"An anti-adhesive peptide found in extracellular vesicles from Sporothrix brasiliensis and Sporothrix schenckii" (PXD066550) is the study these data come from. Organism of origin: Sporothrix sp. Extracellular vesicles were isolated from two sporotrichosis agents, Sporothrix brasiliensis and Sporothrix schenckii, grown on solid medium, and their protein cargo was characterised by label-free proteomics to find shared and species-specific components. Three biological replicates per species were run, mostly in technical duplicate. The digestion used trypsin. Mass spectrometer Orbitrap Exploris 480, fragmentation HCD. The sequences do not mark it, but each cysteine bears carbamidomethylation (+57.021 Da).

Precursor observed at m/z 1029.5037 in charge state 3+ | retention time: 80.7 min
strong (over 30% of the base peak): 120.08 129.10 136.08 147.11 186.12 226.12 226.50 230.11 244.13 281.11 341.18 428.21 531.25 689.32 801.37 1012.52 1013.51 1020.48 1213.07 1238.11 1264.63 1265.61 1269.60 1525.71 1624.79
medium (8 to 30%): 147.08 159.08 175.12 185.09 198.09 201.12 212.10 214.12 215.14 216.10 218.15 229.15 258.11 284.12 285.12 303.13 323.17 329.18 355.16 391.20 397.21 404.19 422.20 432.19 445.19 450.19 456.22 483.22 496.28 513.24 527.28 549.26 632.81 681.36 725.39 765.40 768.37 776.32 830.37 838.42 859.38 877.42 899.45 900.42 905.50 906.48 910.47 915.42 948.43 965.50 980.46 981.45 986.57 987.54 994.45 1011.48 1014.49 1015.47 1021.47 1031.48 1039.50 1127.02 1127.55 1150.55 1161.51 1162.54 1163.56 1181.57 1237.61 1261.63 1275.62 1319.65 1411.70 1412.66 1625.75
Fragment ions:
mz,ion
147.11,y1 +K
218.15,y2 +A
681.36,y6
341.18,y6++
910.47,y8 +QT
1039.50,y9 +E
1264.63,y11 +PQ
632.81,y11++
1411.70,y12 +F
1525.71,y13 +N
1624.79,y14 +V
1127.02,y20++
1162.54,y21++ +A
1213.07,y22++ +T
1269.60,y23++ +I
159.08,b2 +GT
216.10,b3 +G
303.13,b4 +S
450.19,b5 +F
549.26,b6 +V
838.42,b17++
129.10,y1-H2O
201.12,y2-NH3
1150.55,y10-NH3
1237.61,y23-CH4SO++
198.09,b3-H2O
285.12,b4-H2O
432.19,b5-H2O
531.25,b6-H2O
422.20,a5
355.16,internal PQE
391.20,internal GSFV
483.22,internal PQEQ
120.08,F immonium
136.08,Y immonium
1238.11,y23-CH4SO++ isotope
Putative peptide: GTGSFVITASM[Oxidation]SGHIVNFPQEQTSYNVAK (99%)
Mods: oxidation on M11
Monoisotopic mass: 3085.4815 Da
Error: +2.5 ppm
Backbone bonds with an ion: 17 of 28
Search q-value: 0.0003
Precursor neutral mass: 3085.489 Da